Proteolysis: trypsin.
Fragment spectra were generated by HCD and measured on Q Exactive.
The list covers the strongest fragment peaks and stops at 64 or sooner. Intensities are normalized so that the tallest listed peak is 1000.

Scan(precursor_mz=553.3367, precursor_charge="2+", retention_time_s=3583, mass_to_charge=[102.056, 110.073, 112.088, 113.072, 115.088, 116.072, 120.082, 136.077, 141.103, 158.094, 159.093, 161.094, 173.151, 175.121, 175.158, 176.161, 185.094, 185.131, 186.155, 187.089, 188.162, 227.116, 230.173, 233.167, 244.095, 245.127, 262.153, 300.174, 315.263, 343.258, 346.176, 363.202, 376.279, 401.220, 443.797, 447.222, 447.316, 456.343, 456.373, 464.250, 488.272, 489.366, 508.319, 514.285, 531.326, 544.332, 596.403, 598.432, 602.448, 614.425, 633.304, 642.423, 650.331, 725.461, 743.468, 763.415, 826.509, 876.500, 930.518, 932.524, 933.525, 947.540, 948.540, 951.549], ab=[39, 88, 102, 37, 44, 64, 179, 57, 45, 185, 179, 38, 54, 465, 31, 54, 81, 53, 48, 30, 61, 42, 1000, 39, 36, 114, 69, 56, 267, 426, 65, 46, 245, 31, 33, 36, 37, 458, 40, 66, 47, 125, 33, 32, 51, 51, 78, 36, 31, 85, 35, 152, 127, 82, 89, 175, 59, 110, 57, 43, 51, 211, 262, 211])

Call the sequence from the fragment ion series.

The precursor sits at m/z 553.3367 with charge 2+, so the neutral mass is 1104.659 Da.

y ladder (C-terminus first), start = water + proton (19.018):
y1 175.121: +156.103 = R
y2 262.153: +87.032 = S
y3 363.202: +101.049 = T
y4 464.250: +101.048 = T
y5 650.331: +186.081 = W
y6 763.415: +113.084 = L/I
Delta (MH+ - last y): 342.25 = L/I with the terminal +229.16

Series: b; read from: N-terminus; start: a proton (1.007):
b1 343.258: +342.251 = L/I with the terminal +229.16
b2 456.343: +113.085 = L/I
b3 642.423: +186.080 = W
b4 743.468: +101.045 = T
Difference between MH+ less water and the last b ion: 344.19 = a gap that this step does not resolve

The match is [+229.1629]-LLWTTSR (calculated mass 1104.649 Da). These steps cannot tell L from I.

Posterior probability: 99%
Peak identities:
112.09 immonium R-NH3
158.09 y1-NH3
159.09 immonium W
175.12 y1
230.17 whole tag
245.13 y2-NH3
262.15 y2
300.17 int. LW
315.26 a1
343.26 b1
346.18 y3-NH3
363.20 y3
401.22 int. LWT
447.22 y4-NH3
456.34 b2
464.25 y4
544.33 precursor-H2O++
614.43 a3
633.30 y5-NH3
642.42 b3
650.33 y5
725.46 b4-H2O
743.47 b4
763.42 y6
826.51 b5-H2O